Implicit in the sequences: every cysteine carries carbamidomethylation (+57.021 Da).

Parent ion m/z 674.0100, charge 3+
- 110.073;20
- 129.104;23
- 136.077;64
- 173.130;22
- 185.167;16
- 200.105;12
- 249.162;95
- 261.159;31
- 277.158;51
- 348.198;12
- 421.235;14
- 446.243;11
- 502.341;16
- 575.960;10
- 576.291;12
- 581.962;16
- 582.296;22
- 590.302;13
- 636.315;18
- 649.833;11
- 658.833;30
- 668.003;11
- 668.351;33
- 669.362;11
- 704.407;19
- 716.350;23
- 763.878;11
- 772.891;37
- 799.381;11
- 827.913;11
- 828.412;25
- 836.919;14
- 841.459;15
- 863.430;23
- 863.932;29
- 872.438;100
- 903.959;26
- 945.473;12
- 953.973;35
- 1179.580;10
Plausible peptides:
1. IYAQLDHSGGHHSDKINK [99%]
Modified residues: none; Calculated mass: 2018.9922 Da; Precursor error: +7.9 ppm; Share of listed intensity explained: 82%; Protein match: Myelin protein zero-like protein 1 (MPZL1, O95297); Species: Homo sapiens
Interpreted peaks:
ion	m/z
imm. H	110.073
y1-H2O	129.104
imm. Y	136.077
int. AQ	200.105
a2	249.162
y2	261.159
b2	277.158
b3	348.198
y7++	421.235
y4	502.341
y16+++	581.962
y16+++ isotope	582.296
y11++	590.302
y17+++	636.315
y12-H2O++	649.833
y12++	658.833
precursor-H2O+++	668.003
y6	704.407
y13++	716.350
y14-H2O++	763.878
y14++	772.891
y15-H2O++	827.913
y15-NH3++	828.412
y15++	836.919
y7	841.459
y16-H2O++	863.430
y16-NH3++	863.932
y16++	872.438
y17++	953.973

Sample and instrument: In terms of species, the sample is from Homo sapiens. Frag. method: HCD.